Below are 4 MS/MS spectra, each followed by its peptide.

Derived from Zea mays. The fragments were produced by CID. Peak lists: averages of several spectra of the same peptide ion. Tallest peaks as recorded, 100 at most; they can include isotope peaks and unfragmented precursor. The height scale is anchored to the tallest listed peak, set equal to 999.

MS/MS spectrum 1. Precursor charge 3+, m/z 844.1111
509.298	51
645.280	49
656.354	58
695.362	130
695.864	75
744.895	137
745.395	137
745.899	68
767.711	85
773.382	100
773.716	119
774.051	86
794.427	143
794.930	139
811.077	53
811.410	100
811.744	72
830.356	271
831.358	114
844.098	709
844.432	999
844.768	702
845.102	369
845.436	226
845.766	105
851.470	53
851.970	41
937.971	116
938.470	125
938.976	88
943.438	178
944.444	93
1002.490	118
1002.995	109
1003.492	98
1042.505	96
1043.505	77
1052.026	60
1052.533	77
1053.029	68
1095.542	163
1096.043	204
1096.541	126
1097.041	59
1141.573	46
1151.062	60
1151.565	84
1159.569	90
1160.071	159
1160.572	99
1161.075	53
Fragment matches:
509.30 → b5-H2O
645.28 → y5
656.35 → b6
695.36 → b12 2+
695.86 → b12 2+ M+1
744.90 → b13 2+
745.40 → b13 2+ M+1
745.90 → b13 2+ M+2
773.38 → y20 3+
773.72 → y20 3+ M+1
774.05 → y20 3+ M+2
794.43 → b14 2+
794.93 → b14 2+ M+1
811.08 → y21 3+
811.41 → y21 3+ M+1
811.74 → y21 3+ M+2
830.36 → y7
831.36 → y7 M+1
844.10 → p 3+
844.43 → p 3+ M+1
844.77 → p 3+ M+2
845.10 → p 3+ M+3
937.97 → y16 2+
938.47 → y16 2+ M+1
938.98 → y16 2+ M+2
943.44 → y8
944.44 → y8 M+1
1002.49 → y17 2+
1003.00 → y17 2+ M+1
1003.49 → y17 2+ M+2
1042.51 → y9
1043.51 → y9 M+1
1052.03 → y18 2+
1052.53 → y18 2+ M+1
1053.03 → y18 2+ M+2
1095.54 → y19 2+
1096.04 → y19 2+ M+1
1096.54 → y19 2+ M+2
1097.04 → y19 2+ M+3
1141.57 → y10
1151.06 → y20-NH3 2+
1151.57 → y20-NH3 2+ M+1
1159.57 → y20 2+
1160.07 → y20 2+ M+1
1160.57 → y20 2+ M+2
1161.08 → y20 2+ M+3
Match: VLQSVEPIKHEEVVIGQYDGYK
Match confidence: 0.90
Bond coverage: 11 of 21

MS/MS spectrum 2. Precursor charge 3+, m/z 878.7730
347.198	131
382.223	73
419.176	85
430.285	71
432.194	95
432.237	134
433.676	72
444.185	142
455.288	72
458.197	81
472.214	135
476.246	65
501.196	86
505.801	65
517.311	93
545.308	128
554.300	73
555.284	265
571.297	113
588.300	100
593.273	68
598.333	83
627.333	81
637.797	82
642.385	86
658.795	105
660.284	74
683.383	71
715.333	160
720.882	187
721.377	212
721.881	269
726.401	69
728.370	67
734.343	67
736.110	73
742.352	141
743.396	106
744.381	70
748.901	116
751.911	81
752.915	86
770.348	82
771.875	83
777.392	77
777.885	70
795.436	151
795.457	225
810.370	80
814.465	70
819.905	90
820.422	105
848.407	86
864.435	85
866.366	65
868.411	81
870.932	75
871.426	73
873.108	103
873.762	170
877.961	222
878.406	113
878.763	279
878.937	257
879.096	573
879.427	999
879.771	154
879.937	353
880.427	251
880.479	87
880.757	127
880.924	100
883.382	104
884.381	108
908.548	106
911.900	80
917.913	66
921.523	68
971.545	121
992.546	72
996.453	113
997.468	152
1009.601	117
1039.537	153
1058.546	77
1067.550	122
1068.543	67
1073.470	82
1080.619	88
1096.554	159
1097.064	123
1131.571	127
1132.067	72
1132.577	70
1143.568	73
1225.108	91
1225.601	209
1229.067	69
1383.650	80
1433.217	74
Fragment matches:
432.24 → y4
444.19 → b4
501.20 → b5
598.33 → y11 2+
770.35 → y15 2+
795.46 → y7
819.91 → y16 2+
873.11 → p-NH3 3+
878.76 → p 3+
879.10 → p 3+ M+1
879.43 → p 3+ M+2
879.77 → p 3+ M+3
883.38 → b9
884.38 → b9 M+1
908.55 → y8
992.55 → y9-NH3
996.45 → b10
1009.60 → y9
1058.55 → y21-H2O 2+
1067.55 → y21 2+
1080.62 → y10
1131.57 → y23 2+
1132.07 → y23 2+ M+1
1132.58 → y23 2+ M+2
Match: WGEAGGPDLIVDDGGDATLLIHEGVK
Match confidence: 0.90
Bond coverage: 12 of 25

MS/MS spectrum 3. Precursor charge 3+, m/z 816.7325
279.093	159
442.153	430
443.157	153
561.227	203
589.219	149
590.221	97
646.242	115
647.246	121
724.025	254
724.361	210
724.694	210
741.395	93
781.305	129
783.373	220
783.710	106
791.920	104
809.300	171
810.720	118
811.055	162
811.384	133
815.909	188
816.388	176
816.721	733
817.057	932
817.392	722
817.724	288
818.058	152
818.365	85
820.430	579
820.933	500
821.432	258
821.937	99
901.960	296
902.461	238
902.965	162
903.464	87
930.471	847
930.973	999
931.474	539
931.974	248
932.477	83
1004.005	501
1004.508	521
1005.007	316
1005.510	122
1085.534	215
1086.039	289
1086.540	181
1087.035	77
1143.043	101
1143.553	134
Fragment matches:
279.09 → b2
442.15 → b3
443.16 → b3 M+1
561.23 → a4
589.22 → b4
590.22 → b4 M+1
646.24 → b5
724.03 → y20 3+
724.36 → y20 3+ M+1
724.69 → y20 3+ M+2
741.40 → y14 2+
781.31 → a6
791.92 → y15 2+
809.30 → b6
810.72 → p-H2O 3+
811.06 → p-H2O 3+ M+1
811.38 → p-H2O 3+ M+2
816.72 → p 3+
817.06 → p 3+ M+1
817.39 → p 3+ M+2
817.72 → p 3+ M+3
820.43 → y16 2+
820.93 → y16 2+ M+1
821.43 → y16 2+ M+2
821.94 → y16 2+ M+3
901.96 → y17 2+
902.46 → y17 2+ M+1
902.97 → y17 2+ M+2
903.46 → y17 2+ M+3
930.47 → y18 2+
930.97 → y18 2+ M+1
931.47 → y18 2+ M+2
931.97 → y18 2+ M+3
1004.01 → y19 2+
1004.51 → y19 2+ M+1
1005.01 → y19 2+ M+2
1005.51 → y19 2+ M+3
1085.53 → y20 2+
1086.04 → y20 2+ M+1
1086.54 → y20 2+ M+2
1087.04 → y20 2+ M+3
1143.04 → y21 2+
1143.55 → y21 2+ M+1
Match: YDYFGYGTNSSVHQVNVVALSK
Match confidence: 0.90
Bond coverage: 8 of 21

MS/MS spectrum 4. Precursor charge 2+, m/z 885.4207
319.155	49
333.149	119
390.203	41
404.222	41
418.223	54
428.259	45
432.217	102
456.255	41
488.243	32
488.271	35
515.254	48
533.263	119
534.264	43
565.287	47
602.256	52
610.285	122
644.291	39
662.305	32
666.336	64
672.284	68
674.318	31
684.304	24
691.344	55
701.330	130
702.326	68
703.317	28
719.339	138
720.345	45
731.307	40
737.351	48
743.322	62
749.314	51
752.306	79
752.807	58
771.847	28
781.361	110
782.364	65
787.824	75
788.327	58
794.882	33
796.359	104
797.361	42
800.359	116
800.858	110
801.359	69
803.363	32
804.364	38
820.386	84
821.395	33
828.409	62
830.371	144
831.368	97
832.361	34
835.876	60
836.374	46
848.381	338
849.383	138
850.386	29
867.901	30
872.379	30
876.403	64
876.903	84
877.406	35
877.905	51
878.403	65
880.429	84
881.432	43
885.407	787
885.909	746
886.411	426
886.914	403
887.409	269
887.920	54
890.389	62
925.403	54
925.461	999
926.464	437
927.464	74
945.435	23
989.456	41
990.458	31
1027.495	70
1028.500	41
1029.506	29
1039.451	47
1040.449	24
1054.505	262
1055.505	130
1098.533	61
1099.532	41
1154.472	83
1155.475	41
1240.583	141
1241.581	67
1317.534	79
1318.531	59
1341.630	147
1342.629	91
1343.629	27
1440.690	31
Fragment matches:
319.16 → y3
418.22 → y4
565.29 → y5
644.29 → a9
662.31 → y13-H2O 2+
666.34 → y6
672.28 → b9
743.32 → b10
771.85 → y16 2+
781.36 → y7
782.36 → y7 M+1
800.36 → y17 2+
800.86 → y17 2+ M+1
801.36 → y17 2+ M+2
835.88 → y18 2+
836.37 → y18 2+ M+1
872.38 → b11-H2O
876.40 → p-H2O 2+
876.90 → p-NH3 2+
877.41 → p-NH3 2+ M+1
877.91 → p-NH3 2+ M+2
878.40 → p-NH3 2+ M+3
880.43 → y8
881.43 → y8 M+1
885.41 → p 2+
885.91 → p 2+ M+1
886.41 → p 2+ M+2
886.91 → p 2+ M+3
890.39 → b11
989.46 → b12
990.46 → b12 M+1
1027.50 → y9
1028.50 → y9 M+1
1029.51 → y9 M+2
1098.53 → y10
1099.53 → y10 M+1
Match: VAGSGGGGEAFVDTFVDGK
Match confidence: 0.99
Bond coverage: 11 of 18